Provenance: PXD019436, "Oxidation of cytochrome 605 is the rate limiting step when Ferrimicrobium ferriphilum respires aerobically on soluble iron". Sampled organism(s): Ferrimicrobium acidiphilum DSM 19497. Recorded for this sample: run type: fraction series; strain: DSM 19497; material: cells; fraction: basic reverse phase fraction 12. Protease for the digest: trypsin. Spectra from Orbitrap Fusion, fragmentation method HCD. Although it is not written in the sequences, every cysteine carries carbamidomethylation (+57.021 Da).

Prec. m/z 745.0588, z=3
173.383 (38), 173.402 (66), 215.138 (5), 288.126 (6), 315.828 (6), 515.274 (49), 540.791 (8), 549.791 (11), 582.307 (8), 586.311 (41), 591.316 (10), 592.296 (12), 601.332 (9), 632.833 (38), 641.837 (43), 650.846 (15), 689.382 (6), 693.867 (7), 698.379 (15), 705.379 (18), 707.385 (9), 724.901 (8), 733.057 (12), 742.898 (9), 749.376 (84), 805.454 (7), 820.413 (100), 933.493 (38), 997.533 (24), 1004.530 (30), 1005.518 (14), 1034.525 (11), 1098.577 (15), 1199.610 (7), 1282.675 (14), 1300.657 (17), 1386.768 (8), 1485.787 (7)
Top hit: LDVQ[+0.9840]RPSTVTTTLAYAPGWR
Conf.: moderate
Also possible: none in contention
Precursor neutral mass: 2232.155 Da
Annotated peaks: y_7 = 820.413; y_6 = 749.376; y_4 = 515.274; b_12-18^2+ = 641.837; y_5 = 586.311; y_8 = 933.493; b_9 = 997.533; b_12 = 1300.657; b_13-18^2+ = 698.379; b_10 = 1098.577; b_12^2+ = 650.846; b_12-18 = 1282.675; y_9 = 1034.525; b_10^2+ = 549.791; b_11-18^2+ = 591.316; b_14^2+ = 742.898; b_13^2+ = 707.385; b_10-18^2+ = 540.791; b_11 = 1199.610; TL internal = 215.138